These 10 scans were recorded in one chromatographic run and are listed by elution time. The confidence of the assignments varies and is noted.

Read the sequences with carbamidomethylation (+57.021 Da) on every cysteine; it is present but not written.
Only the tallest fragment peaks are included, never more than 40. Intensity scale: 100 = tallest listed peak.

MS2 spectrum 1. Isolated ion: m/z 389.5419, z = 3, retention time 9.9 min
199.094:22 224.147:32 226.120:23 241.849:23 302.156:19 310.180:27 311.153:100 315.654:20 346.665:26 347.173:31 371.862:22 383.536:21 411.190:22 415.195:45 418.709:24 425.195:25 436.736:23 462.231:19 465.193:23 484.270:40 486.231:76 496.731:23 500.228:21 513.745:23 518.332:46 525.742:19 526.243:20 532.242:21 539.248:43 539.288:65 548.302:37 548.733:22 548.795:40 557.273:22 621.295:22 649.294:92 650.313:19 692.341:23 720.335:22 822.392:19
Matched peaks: 224.147 y4++; 518.332 y5+; 548.302 y9++; 486.231 b4+; 649.294 b5+; 720.335 b6+; 411.190 b7++; 539.288 y9-H2O++; 692.341 a6+; 383.536 prec-H2O+++; 415.195 int(ERE)
Shortlist: {"AEREYATAKK": "good, 95%"}
Mods: none; Error: -4.5 ppm

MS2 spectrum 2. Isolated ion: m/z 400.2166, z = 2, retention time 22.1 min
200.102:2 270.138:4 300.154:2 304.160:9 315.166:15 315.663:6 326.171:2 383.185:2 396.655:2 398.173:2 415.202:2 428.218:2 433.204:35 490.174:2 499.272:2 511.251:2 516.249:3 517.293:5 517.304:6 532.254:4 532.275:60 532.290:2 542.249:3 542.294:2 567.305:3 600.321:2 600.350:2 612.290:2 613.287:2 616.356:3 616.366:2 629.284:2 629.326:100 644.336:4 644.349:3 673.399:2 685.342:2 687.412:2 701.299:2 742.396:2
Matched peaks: 304.160 y2+; 433.204 y3+; 532.275 y4+; 629.326 y5+; 315.166 y5++; 612.290 y5-NH3+; 326.171 int(PVE)
Shortlist: {"GIPVEER": "firm, 99%"}
Mods: none; Error: -6.1 ppm

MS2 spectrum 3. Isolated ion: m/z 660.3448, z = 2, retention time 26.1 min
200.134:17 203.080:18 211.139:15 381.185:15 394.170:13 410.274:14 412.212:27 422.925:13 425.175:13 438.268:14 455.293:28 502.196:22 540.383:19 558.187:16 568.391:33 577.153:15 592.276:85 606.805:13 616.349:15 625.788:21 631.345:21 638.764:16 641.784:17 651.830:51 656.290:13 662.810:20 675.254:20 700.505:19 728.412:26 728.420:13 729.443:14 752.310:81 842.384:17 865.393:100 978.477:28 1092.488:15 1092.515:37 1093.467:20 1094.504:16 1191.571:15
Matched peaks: 394.170 y3+; 592.276 y5+; 752.310 y6+; 865.393 y7+; 978.477 y8+; 1092.515 y9+; 1191.571 y10+; 455.293 b4+; 568.391 b5+; 728.412 b6+; 438.268 b4-NH3+; 540.383 a5+; 651.830 prec-NH3++
Shortlist: {"KVNIICPTCSK": "firm, 99%"}
Mods: only the fixed ones; Error: +1.0 ppm

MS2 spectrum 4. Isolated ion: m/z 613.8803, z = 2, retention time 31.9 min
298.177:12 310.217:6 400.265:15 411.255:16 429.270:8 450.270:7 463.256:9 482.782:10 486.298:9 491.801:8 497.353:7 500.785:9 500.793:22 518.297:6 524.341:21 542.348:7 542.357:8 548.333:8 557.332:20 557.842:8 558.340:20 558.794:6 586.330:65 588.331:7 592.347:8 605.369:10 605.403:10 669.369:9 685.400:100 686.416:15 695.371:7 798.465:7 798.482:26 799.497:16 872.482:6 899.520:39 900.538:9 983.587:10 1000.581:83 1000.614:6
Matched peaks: 400.265 y3+; 586.330 y5+; 685.400 y6+; 798.482 y7+; 899.520 y8+; 450.270 y8++; 1000.581 y9+; 500.793 y9++; 557.332 y10++; 429.270 b4+; 542.357 b5+; 983.587 b9+; 548.333 y10-H2O++; 310.217 b3-H2O+; 411.255 b4-H2O+; 524.341 b5-H2O+; 605.369 prec-NH3++
Shortlist: {"ILTTIVGERPK": "firm, 99%"}
Mods: none; Error: +5.4 ppm

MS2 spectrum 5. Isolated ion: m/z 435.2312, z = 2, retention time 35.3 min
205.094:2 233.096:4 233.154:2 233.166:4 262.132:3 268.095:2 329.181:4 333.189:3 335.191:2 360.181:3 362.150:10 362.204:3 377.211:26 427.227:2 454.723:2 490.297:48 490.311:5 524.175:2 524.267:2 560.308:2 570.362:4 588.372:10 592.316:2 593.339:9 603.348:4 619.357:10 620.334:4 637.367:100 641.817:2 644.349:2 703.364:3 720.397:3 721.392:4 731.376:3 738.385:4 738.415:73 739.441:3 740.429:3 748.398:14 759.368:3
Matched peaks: 377.211 y3+; 490.297 y4+; 637.367 y5+; 738.415 y6+; 233.096 b2+; 619.357 y5-H2O+; 620.334 y5-NH3+; 720.397 y6-H2O+; 721.392 y6-NH3+; 362.150 b3-H2O+
Shortlist: {"MTFLTTR": "firm, 99%"}
Mods: none; Error: +0.2 ppm

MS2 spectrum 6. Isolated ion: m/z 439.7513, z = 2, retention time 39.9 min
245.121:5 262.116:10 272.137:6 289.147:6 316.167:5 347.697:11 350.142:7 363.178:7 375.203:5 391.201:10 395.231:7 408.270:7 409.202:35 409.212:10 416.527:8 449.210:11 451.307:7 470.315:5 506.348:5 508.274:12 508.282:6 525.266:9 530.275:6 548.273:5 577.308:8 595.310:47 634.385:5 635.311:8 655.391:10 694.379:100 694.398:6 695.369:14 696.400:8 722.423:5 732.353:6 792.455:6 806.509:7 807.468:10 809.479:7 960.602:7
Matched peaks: 409.212 y3+; 508.274 y4+; 595.310 y5+; 694.379 y6+; 347.697 y6++; 807.468 y7+; 391.201 y3-H2O+; 577.308 y5-H2O+; 395.231 y7-H2O++
Shortlist: {"ALVSVFDK": "firm, 99%"}
Mods: none; Error: -3.3 ppm

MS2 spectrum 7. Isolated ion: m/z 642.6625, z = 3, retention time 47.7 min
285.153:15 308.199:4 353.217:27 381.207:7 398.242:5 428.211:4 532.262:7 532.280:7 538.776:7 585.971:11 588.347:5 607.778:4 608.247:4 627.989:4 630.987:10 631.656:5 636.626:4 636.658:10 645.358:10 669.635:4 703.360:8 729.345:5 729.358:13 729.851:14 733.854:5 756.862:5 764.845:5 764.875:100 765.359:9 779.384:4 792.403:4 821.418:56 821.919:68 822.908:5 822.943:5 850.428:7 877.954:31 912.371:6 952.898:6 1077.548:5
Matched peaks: 703.360 y6+; 850.428 y7+; 1077.548 y9+; 729.358 y12++; 764.875 y13++; 821.418 y14++; 877.954 y15++; 285.153 b3+; 398.242 b4+; 538.776 b10++; 733.854 b13++; 381.207 b4-NH3+; 636.658 prec-H2O+++; 428.211 int(LANE); 821.919 y14++ isotope
Shortlist: {"GNLLANEHNLFDQAIEK": "firm, 99%"}
Mods: none; Error: +0.7 ppm

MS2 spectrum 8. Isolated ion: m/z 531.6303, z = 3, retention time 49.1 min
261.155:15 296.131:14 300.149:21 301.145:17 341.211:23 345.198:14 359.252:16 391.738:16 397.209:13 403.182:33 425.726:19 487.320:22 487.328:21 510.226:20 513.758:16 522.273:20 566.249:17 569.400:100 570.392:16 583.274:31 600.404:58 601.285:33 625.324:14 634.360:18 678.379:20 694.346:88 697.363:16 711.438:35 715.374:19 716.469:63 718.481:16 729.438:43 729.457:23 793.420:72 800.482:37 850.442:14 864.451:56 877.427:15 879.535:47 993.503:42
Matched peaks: 261.155 y2+; 487.328 y4+; 600.404 y5+; 729.457 y6+; 800.482 y7+; 694.346 b7+; 793.420 b8+; 397.209 b8++; 864.451 b9+; 993.503 b10+; 711.438 y6-H2O+; 391.738 y7-H2O++; 715.374 b14-NH3++
Shortlist: {"AISHAVDVAEILINK": "good, 90%"}
Mods: none; Error: -15.2 ppm

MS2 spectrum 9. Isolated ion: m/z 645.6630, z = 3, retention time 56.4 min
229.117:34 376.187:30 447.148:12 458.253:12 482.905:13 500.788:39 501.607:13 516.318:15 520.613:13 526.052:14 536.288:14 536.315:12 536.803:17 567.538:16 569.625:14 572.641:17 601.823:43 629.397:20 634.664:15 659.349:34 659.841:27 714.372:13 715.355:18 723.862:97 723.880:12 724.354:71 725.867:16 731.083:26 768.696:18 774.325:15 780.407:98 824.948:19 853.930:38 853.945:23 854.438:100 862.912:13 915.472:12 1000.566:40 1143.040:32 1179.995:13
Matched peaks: 516.318 y4+; 629.397 y5+; 1000.566 y8+; 500.788 y8++; 536.315 y9++; 601.823 y10++; 659.349 y11++; 723.862 y12++; 780.407 y13++; 853.930 y14++; 569.625 y14+++; 229.117 b2+; 376.187 b3+; 715.355 y12-NH3++
Shortlist: {"DLFLEDMAPHHLDLIR": "firm, 99%"}
Mods: none; Error: -2.5 ppm

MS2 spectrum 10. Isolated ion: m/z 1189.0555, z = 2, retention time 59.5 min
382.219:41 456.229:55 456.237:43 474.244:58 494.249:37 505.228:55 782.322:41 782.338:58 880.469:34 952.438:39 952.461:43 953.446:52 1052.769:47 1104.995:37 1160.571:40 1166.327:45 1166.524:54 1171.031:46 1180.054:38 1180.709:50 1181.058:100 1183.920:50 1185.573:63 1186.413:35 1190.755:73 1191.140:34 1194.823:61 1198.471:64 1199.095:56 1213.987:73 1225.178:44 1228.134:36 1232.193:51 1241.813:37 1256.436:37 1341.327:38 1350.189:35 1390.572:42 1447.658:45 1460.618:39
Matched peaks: 505.228 y4+; 782.338 y6+; 952.438 y16++; 474.244 b4+; 456.229 b4-H2O+; 1180.054 prec-H2O++
Shortlist: {"QLTMPFNVSSTEFLNYENDK": "tentative, 60%"}

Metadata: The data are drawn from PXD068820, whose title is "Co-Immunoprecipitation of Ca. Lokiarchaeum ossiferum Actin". Biological source: Candidatus Lokiarchaeum ossiferum. Sample details: material: formaldehyde-crosslinked cell lysate; treatment: anti-Lokiactin antibody pull-down; extract: immunoprecipitation, on-bead digest. The peptides result from digestion with trypsin. Instrument used: timsTOF HT.